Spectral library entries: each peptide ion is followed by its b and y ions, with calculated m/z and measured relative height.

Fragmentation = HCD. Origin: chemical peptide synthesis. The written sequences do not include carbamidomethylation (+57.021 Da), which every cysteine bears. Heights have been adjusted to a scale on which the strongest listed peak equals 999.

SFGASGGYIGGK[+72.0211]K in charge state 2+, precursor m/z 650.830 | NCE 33
147.113	218	y1
235.108	520	b2
292.129	871	b3
347.229	178	y2
363.166	70	b4
369.213	25	y6^2
404.250	222	y3
426.235	21	y8^2
450.198	25	b5
461.272	891	y4
574.356	380	y5
737.419	152	y6
794.441	249	y7
840.389	435	b9
851.462	578	y8
938.494	999	y9
1009.531	200	y10
1066.553	946	y11

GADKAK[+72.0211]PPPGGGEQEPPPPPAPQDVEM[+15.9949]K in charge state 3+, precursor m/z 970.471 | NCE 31
147.113	47	y1
244.093	16	b3
294.148	30	y2
423.191	44	y3
515.747	56	y9^2
522.259	55	y4
564.274	74	y10^2
612.800	465	y11^2
643.341	24	b6
661.326	434	y12^2
681.836	53	b14^2
709.853	999	y13^2
740.394	40	b7
862.398	115	y7
891.936	37	b18^2
934.499	47	b9
991.521	13	b10
1030.487	54	y9
1127.540	177	y10
1134.036	89	y22^2
1224.593	93	y11
1234.094	26	y23^2
1234.606	73	b13
1321.646	53	y12
1362.665	28	b14
1418.698	59	y13
1491.707	216	b15

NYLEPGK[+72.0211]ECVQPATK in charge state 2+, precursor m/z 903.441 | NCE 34
147.113	144	y1
248.160	194	y2
278.114	955	b2
319.198	69	y3
391.198	999	b3
416.250	951	y4
520.240	55	b4
544.309	134	y5
643.377	90	y6
1189.588	85	y10

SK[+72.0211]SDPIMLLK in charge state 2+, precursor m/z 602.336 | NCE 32
147.113	331	y1
260.197	254	y2
288.155	924	b2
350.679	18	b6^2
357.733	1	y6^2
373.281	240	y3
375.187	231	b3
416.199	20	b7^2
490.214	87	b4
504.321	257	y4
558.820	118	y9^2
587.267	17	b5
617.405	3	y5
700.351	62	b6
714.458	811	y6
829.485	268	y7
831.392	80	b7
916.517	999	y8
944.476	37	b8

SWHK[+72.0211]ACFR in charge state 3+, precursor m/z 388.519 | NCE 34
175.119	999	y1
274.119	51	b2
322.187	285	y2
411.178	144	b3
421.684	49	b6^2
611.294	26	b4

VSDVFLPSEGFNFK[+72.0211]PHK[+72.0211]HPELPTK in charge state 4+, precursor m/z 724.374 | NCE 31
147.113	949	y1
187.108	342	b2
248.160	155	y2
302.135	999	b3
345.213	538	y3
401.203	353	b4
419.231	91	y10^3
548.271	51	b5
587.340	171	y5
628.343	254	y10^2
641.004	156	y15^3
661.356	81	b6
684.393	329	y6
713.029	56	y17^3
728.401	439	y11^2
745.380	453	y18^3
758.408	11	b7
783.074	98	y19^3
801.936	75	y12^2
820.404	60	b14^2
832.097	25	y20^3
850.760	128	b21^3
858.957	360	y13^2
937.460	164	b16^2
961.002	240	y15^2
974.483	46	b9
1021.568	73	y8
1025.523	191	y16^2
1037.518	12	b17^2
1069.039	292	y17^2
1117.566	344	y18^2
1158.627	55	y9
1174.108	40	y19^2
1247.642	179	y20^2
1255.679	245	y10
1275.637	109	b21^2

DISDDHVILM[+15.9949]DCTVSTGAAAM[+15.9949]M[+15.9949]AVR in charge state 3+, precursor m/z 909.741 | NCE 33
175.119	322	y1
316.150	165	b3
635.785	544	b11^2
782.332	495	b7
895.416	210	b8
1270.562	999	b11

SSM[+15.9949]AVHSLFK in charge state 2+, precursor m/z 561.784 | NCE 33
147.113	999	y1
175.071	278	b2
294.181	912	y2
322.107	236	b3
393.144	279	b4
407.265	164	y3
474.752	331	y8^2
494.297	456	y4
518.268	387	y9^2
629.271	151	b6
631.356	909	y5
730.425	400	y6
801.462	905	y7
829.387	103	b8
948.497	102	y8

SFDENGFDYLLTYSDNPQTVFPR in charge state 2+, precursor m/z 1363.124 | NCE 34
175.119	315	y1
235.108	118	b2
272.172	578	y2
350.135	165	b3
419.240	585	y3
518.309	108	y4
619.356	197	y5
650.242	73	b6
844.468	711	y7
958.510	999	y8
1073.537	235	y9
1160.569	674	y10
1323.633	654	y11
1424.680	858	y12
1537.765	781	y13
1650.849	304	y14
1813.912	126	y15
1928.939	92	y16

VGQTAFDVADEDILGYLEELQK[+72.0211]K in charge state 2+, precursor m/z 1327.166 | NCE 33
147.113	443	y1
157.097	324	b2
285.156	488	b3
347.229	999	y2
386.203	286	b4
457.241	343	b5
475.287	428	y3
588.372	819	y4
717.414	721	y5
719.336	522	b7
818.404	298	b8
846.457	823	y6
959.541	669	y7
1122.604	486	y8
1179.626	980	y9
1292.710	820	y10
1405.794	365	y11
1764.890	406	y14
1835.927	402	y15

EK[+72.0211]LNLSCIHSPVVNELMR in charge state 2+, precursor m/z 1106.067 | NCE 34
175.119	439	y1
330.166	391	b2
419.243	114	y3
443.250	204	b3
548.286	119	y4
662.329	117	y5
670.377	79	b5
761.397	77	y6
957.519	999	y8
1044.551	868	y9
1181.609	907	y10
1294.694	204	y11